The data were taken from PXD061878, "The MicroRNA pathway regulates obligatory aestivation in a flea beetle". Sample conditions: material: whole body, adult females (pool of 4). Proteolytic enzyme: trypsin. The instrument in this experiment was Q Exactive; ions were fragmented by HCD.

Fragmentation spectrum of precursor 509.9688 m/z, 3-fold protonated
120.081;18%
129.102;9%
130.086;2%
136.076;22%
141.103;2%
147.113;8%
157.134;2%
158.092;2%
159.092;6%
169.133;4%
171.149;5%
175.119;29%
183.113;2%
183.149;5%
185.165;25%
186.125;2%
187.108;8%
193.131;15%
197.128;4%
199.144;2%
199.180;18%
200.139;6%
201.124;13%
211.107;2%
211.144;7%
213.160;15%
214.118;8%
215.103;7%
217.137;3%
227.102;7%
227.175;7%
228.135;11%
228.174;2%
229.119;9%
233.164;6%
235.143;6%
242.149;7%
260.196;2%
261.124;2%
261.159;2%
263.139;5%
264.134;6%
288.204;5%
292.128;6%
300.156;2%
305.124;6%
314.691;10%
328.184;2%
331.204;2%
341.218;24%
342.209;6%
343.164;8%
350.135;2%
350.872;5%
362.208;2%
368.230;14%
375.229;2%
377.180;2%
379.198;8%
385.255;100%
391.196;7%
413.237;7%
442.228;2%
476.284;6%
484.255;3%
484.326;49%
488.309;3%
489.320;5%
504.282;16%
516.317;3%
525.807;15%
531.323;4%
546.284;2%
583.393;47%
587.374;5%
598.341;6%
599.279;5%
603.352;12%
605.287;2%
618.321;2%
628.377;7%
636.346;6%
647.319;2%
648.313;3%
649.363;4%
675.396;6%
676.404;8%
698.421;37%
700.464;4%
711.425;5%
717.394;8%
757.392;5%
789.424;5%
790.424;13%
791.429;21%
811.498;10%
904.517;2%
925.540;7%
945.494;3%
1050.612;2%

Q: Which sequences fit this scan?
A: VLQYVNLDVVPLR
Probability correct: 99%

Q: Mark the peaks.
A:
mz,ion
136.076,immonium Y
158.092,y1-NH3
169.133,int. VP-CO
171.149,int. VV-CO
175.119,y1
183.149,int. PL-CO
185.165,a2
186.125,int. VN-CO
187.108,int. DV-CO
193.131,y3++
197.128,int. VP
199.144,int. VV
200.139,int. NL-CO
201.124,int. LD-CO
211.144,int. PL
213.160,b2
214.118,int. VN
215.103,int. DV
228.135,int. NL
229.119,int. LD
235.143,int. YV-CO
242.149,int. LQ
263.139,int. YV
264.134,int. QY-CO
288.204,y2
292.128,int. QY
328.184,int. LDV
341.218,b3
343.164,int. NLD
368.230,y3-NH3
377.180,int. YVN
385.255,y3
391.196,int. QYV
442.228,int. VNLD
476.284,a4
484.326,y4
504.282,b4
583.393,y5
603.352,b5
649.363,y11-H2O++
698.421,y6
717.394,b6
811.498,y7
925.540,y8
945.494,b8

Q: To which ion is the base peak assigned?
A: The peak at m/z 385.255 is the ion y3, which here means the last 3 residues (PLR), charge 1+.

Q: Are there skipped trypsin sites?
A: It has none.

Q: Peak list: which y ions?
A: y1, y2, y3, y4, y5, y6, y7 and y8.

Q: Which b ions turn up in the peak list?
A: b2, b3, b4, b5, b6 and b8.